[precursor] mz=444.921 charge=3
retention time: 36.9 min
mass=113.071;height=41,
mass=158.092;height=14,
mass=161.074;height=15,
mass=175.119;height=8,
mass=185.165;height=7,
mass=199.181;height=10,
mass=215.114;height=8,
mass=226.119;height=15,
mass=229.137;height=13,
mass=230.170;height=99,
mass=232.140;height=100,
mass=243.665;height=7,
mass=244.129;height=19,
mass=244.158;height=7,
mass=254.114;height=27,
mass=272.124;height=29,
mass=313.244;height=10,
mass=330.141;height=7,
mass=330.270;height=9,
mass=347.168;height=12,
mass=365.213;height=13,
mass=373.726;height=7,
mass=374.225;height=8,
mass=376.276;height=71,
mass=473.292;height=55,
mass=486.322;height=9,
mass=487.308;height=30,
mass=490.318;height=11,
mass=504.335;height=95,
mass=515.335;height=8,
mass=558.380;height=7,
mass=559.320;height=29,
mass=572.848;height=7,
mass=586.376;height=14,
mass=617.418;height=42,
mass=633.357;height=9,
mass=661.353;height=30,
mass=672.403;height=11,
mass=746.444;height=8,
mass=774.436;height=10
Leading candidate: GMDK[+229.1629]LIVDGR
Estimated confidence: secure, 99%
Modified residues: a TMT 6/10/11-plex tag on K4 | Monoisotopic mass: 1331.7434 Da | From protein: T-complex protein 1 subunit eta (CCT7, Q99832) | Position in protein: 44-53 | Neutral mass: 1331.741 Da
Fragment assignments:
232.140,y2
230.170,whole tag
661.353,b4
272.124,internal-VDG
559.320,y5
161.074,a2
158.092,y1-NH3
586.376,internal-DK[+229.1629]L
347.168,y3
672.403,y6
774.436,b5
633.357,a4
746.444,a5
215.114,y2-NH3
515.335,y7²⁺
175.119,y1
330.141,y3-NH3
572.848,y8²⁺

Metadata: Sample origin: Homo sapiens. Conditions of this sample: material: cultured cells. Digested with trypsin. Mass spectrometer: Orbitrap Fusion Lumos. Fragmentation method: HCD.